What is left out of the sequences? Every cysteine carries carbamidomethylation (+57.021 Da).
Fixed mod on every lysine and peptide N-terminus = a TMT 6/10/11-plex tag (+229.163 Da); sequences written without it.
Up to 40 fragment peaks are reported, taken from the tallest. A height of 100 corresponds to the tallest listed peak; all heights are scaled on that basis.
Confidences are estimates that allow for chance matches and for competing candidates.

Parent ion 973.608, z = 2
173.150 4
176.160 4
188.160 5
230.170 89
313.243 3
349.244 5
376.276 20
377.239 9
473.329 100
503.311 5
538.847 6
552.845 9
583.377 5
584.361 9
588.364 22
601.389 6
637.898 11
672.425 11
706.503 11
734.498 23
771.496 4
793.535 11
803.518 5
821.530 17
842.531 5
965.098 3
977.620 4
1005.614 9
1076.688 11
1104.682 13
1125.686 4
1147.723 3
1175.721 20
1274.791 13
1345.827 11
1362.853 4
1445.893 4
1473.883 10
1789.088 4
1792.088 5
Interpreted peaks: 376.28 y1 +K; 473.33 y2 +P; 601.39 y3 +Q; 672.43 y4 +A; 771.50 y5 +V; 842.53 y6 +A; 1125.69 y9 +PSV; 377.24 b1 +F; 734.50 b2 +K; 821.53 b3 +S; 1005.61 b5 +PS; 1104.68 b6 +V; 552.85 b6^2+; 1175.72 b7 +A; 588.36 b7^2+; 1274.79 b8 +V; 637.90 b8^2+; 1345.83 b9 +A; 1473.88 b10 +Q; 583.38 y3-H2O; 584.36 y3-NH3; 803.52 b3-H2O; 349.24 a1; 706.50 a2; 793.54 a3; 977.62 a5; 1076.69 a6; 1147.72 a7; 1445.89 a10; 965.10 prec-NH3^2+; 230.17 intact tag
Best match: FKSPSVAVAQPK, near certain
Molecular formula: C82[13C]12H155N18[15N]3O22 | Calculated monoisotopic mass: 1945.1969 Da | Intensity explained: 92% | Cleavages seen: 10 of 11 | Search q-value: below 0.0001 | Species: Mus musculus | Order taken from the database: P4-S5

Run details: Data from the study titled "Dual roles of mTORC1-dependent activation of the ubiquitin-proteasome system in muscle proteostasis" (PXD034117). Taxonomy: Mus musculus. Sample details: material: skeletal muscle. The protease here was trypsin. Run on Q Exactive HF.